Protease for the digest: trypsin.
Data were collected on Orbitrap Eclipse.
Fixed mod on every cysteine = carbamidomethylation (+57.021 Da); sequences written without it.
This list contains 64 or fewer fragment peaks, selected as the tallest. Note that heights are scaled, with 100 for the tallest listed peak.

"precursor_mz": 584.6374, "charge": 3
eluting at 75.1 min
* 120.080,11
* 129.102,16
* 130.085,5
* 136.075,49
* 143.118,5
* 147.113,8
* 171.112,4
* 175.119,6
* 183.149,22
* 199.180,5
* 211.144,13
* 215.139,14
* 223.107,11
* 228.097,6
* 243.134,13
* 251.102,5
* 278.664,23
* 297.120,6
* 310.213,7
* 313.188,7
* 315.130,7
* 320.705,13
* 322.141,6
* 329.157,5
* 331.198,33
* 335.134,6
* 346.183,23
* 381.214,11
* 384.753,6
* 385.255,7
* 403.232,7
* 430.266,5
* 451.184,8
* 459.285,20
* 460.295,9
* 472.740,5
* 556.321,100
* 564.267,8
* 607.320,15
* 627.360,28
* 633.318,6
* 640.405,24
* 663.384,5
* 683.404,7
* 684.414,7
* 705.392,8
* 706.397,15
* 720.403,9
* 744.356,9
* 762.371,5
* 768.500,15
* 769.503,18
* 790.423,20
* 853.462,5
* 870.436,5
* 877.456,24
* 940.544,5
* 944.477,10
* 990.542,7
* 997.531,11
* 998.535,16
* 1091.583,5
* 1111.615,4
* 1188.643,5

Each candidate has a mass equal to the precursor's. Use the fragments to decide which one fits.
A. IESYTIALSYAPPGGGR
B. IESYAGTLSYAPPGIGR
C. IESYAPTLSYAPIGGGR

Option C: IESYAPTLSYAPIGGGR.

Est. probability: 0.99
Ion assignments:
136.075: immonium Y
143.118: int IG-CO
171.112: int IG
175.119: y1
183.149: int PI-CO
211.144: int PI
215.139: a2
223.107: int SY-CO
243.134: b2
251.102: int SY
278.664: y6^2
322.141: int SYA
329.157: y4-NH3
346.183: y4
451.184: int ESYA
556.321: y6
564.267: b5
627.360: y7
744.356: b7-H2O
762.371: b7
790.423: y8
877.456: y9
944.477: b9-H2O
990.542: y10
1091.583: y11
1188.643: y12
Apparently also in the isolation window: KLGVDGIQEGIPLVPSK (3+, m/z 584.01): y1 147.113, y3 331.198, y4 430.266, y6 640.405, b10 997.531